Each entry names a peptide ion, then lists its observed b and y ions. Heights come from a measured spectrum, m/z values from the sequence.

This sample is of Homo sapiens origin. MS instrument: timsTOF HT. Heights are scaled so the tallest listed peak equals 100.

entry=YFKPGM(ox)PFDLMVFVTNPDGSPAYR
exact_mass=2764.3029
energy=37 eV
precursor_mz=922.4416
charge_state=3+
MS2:
297.158[10] b5++
311.139[15] b2
431.706[71] y8++
439.234[18] b3
488.728[28] y9++
506.272[26] y4
539.252[24] y10++
550.250[31] b9++
588.786[12] y11++
593.304[18] y5
606.792[35] b10++
650.326[27] y6
662.320[29] y12++
672.312[31] b11++
721.846[35] b12++
740.344[20] b6
765.353[20] y7
795.380[27] b13++
833.917[13] y15++
837.396[13] b7
844.914[57] b14++
862.405[100] y8
895.438[43] b15++
952.460[15] b16++
976.448[24] y9
1000.986[18] b17++
1013.491[16] y18++
1058.500[16] b18++
1077.496[44] y10
1130.526[22] b20++
1164.045[16] y21++
1176.564[12] y11
1212.576[11] b10
1323.633[16] y12
1343.616[14] b11
1422.701[9] y13
1442.685[13] b12
1553.742[11] y14
//

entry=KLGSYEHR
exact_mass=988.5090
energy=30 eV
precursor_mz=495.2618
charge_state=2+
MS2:
312.178[61] y2
441.220[38] y3
604.284[31] y4
748.337[100] y6
861.421[68] y7
//

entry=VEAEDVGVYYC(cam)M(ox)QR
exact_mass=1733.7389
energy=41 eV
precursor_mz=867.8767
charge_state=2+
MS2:
300.155[100] b3
429.198[38] b4
450.213[73] y3
544.225[70] b5
610.244[68] y4
643.293[72] b6
700.315[74] b7
773.307[46] y5
799.383[55] b8
936.370[87] y6
962.447[28] b9
1035.439[29] y7
1092.460[36] y8
1191.529[66] y9
1306.555[36] y10
1506.635[54] y12
//

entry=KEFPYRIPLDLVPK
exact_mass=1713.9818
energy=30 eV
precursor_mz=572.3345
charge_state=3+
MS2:
244.166[16] y2
630.343[29] b10++
655.895[23] y11++
686.885[26] b11++
736.419[45] b12++
781.482[20] y7
793.951[100] y13++
934.515[39] b7
1259.678[32] b10
//

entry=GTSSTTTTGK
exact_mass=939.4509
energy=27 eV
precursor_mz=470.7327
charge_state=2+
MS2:
305.182[64] y3
406.230[40] y4
507.277[100] y5
535.236[41] b6
608.325[77] y6
695.357[64] y7
782.389[43] y8
//

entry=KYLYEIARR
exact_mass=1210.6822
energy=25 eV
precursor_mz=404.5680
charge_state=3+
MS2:
258.174[3] y4++
292.166[3] b2
322.696[7] y5++
331.220[4] y2
402.257[8] y3
404.227[20] y6++
405.250[2] b3
460.769[54] y7++
515.341[5] y4
519.293[3] b8++
542.301[100] y8++
568.313[1] b4
644.384[12] y5
697.356[3] b5
807.447[10] y6
810.440[1] b6
881.477[2] b7
920.531[2] y7
//

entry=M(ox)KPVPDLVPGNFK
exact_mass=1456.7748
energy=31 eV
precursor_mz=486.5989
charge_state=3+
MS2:
276.138[17] b2
281.653[15] y5++
294.181[12] y2
342.673[7] b6++
373.190[4] b3
399.215[2] b7++
408.224[7] y3
465.246[17] y4
472.259[19] b4
493.769[7] y9++
562.298[100] y5
569.312[3] b5
591.830[4] y11++
656.342[2] b12++
661.367[5] y6
684.339[15] b6
774.451[5] y7
797.423[26] b7
889.478[6] y8
896.491[5] b8
//

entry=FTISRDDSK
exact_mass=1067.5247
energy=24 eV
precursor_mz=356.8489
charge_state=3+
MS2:
234.145[100] y2
349.172[41] y3
354.170[33] y6++
464.199[24] y4
620.300[30] y5
707.332[34] y6
820.416[16] y7
//

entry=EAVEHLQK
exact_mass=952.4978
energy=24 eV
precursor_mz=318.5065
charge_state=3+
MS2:
275.171[57] y2
327.682[77] y5++
377.216[100] y6++
388.255[51] y3
525.314[79] y4
654.357[31] y5
679.341[41] b6
753.425[25] y6
//

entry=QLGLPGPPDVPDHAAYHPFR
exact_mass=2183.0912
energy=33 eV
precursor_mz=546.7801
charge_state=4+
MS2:
242.150[9] b2
278.653[15] y4++
299.171[22] b3
322.187[8] y2
360.185[8] y5++
395.703[7] y6++
412.255[22] b4
419.240[59] y3
431.222[15] y7++
499.751[34] y8++
556.299[29] y4
557.265[26] y9++
566.330[48] b6
605.791[100] y10++
655.325[13] y11++
663.382[10] b7
712.839[8] y12++
719.362[45] y5
733.375[4] b15++
761.365[46] y13++
790.399[57] y6
809.892[9] y14++
838.402[17] y15++
861.437[54] y7
875.462[9] b9
886.929[15] y16++
974.531[6] b10
998.495[6] y8
1113.522[11] y9
1210.575[38] y10
1309.644[7] y11
1424.671[7] y12
1521.723[11] y13
//

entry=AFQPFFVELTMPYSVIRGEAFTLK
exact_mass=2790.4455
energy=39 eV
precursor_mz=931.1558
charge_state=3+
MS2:
347.171[50] b3
444.224[52] b4
738.361[63] b6
740.912[53] y13++
806.432[27] y14++
837.429[57] b7
1027.553[100] y18++
1079.556[31] b9
1101.087[42] y19++
1174.622[93] y20++
1223.148[26] y21++
//

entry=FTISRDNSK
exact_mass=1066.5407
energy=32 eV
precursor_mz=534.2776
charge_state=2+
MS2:
249.123[39] b2
348.188[41] y3
449.239[22] b4
463.215[34] y4
605.341[43] b5
619.316[40] y5
706.348[49] y6
720.367[57] b6
819.432[100] y7
834.410[26] b7
920.480[30] y8
921.442[41] b8
//